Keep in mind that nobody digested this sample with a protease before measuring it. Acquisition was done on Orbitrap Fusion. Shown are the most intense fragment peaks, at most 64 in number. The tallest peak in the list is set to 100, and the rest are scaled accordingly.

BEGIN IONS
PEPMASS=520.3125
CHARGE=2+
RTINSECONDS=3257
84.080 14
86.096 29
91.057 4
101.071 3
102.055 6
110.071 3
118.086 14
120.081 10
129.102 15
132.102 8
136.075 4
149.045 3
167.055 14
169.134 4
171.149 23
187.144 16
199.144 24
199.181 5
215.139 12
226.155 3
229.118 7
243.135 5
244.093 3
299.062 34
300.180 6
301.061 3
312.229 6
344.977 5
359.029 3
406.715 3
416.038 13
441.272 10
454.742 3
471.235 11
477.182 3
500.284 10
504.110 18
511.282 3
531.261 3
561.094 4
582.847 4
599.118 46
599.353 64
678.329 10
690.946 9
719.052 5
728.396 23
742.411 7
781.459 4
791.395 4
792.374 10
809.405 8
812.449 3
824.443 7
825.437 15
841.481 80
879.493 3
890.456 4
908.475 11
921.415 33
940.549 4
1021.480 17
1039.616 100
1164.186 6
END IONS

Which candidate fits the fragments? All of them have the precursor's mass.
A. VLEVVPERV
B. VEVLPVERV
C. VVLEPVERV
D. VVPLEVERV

Select C (VVLEPVERV). Matching b and y ions: 6 for A, 6 for B, 9 for C and 4 for D.

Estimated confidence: 0.98
Peak assignments:
118.086  y1
599.353  y5
300.180  y5++
728.396  y6
841.481  y7
940.549  y8
199.144  b2
312.229  b3
441.272  b4
171.149  a2
1039.616  p
86.096  immonium L/I
102.055  immonium E
Likely interfering peptide: KLCEGFNEV (2+, m/z 519.75): b5 531.261, b6 678.329, b7 792.374, b8 921.415